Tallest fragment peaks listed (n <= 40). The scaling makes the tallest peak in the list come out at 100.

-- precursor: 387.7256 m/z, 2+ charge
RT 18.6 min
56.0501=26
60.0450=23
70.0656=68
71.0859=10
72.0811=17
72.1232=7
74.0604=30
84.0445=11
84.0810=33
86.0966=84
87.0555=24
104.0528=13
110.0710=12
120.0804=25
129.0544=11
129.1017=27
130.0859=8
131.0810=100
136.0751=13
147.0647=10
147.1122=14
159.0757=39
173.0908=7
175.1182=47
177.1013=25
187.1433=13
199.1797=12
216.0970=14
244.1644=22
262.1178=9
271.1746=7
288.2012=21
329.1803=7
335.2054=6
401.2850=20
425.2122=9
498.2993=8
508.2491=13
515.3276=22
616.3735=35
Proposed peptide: SATNLLR, confident, 99%
Modifications: none | Molecular formula: C32H59N11O11 | Calculated mass: 773.4396 Da | Error: -3.7 ppm | Bond coverage: 5 of 6 | Protein: Antitoxin (NITMOv2_3997, A0A0K2GHG8) | Protein positions: 2-8 | Taxon: Nitrospira moscoviensis | Precursor neutral mass: 773.437 Da | Residues the ladder does not order: S1-A2
Marked peaks:
y1 +R 175.1182
y2 +L 288.2012
y3 +L 401.2850
y4 +N 515.3276
y5 +T 616.3735
b2 +SA 159.0757
y2-NH3 271.1746
y4-NH3 498.2993
y6-H2O++ 335.2054
a1 60.0450
a2 131.0810
AT internal 173.0908
TN internal 216.0970
TNL internal 329.1803
immonium T 74.0604
immonium L/I 86.0966
immonium N 87.0555

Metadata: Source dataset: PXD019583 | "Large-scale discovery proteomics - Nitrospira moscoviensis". Species sampled: Nitrospira moscoviensis. Recorded for this sample: run type: fraction series; strain: M-1; genome: NZ_CP011801.1; material: cells; medium: NOB mineral salts medium with nitrite; setting: membrane bioreactor, steady state; extract: soluble protein fraction, high pH reversed-phase fractionated; fraction: high pH fraction 3. Proteolytic enzyme: trypsin. Recorded on Q Exactive.